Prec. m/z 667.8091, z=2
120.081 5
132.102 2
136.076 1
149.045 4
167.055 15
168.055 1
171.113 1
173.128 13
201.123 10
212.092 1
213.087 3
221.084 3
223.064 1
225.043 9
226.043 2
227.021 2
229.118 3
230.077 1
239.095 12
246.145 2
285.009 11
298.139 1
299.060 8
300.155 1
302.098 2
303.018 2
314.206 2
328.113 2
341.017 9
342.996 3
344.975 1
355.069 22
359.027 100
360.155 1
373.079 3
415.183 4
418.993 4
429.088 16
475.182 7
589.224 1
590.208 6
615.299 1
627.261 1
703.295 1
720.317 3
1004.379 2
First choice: SIIGEDPDFDNI (very likely)
Modified residues: none
Elemental formula: C58H87N13O23
Cleavages seen: 5 of 11
From protein: Putative radical SAM domain protein (NCAV_0882, A0A2K5AR36)
Location: 492-503
Observed mass: 1333.604 Da
Explained peaks: 132.10 (y1+), 246.15 (y2+), 720.32 (y6+), 201.12 (b2+), 314.21 (b3+), 615.30 (b6+), 229.12 (y2-NH3+), 703.30 (y6-NH3+), 1004.38 (y9-NH3+), 173.13 (a2+), 120.08 (imm(F))

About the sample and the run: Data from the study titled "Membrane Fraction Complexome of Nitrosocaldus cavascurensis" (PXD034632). The sample was prepared from Candidatus Nitrosocaldus cavascurensis. The study investigates the subunit composition of the archaeal ammonia monooxygenase (AMO) complex using blue-native PAGE complexome profiling of membrane protein complexes. This dataset covers the thermophilic ammonia-oxidizing archaeon Nitrosocaldus cavascurensis, grown as a bioreactor batch culture; selected gel bands from one membrane preparation were analysed by mass spectrometry. The peptides come from proteins digested with trypsin. Spectra from Q Exactive HF. The software merged each recognised isotope cluster into one peak at charge 1.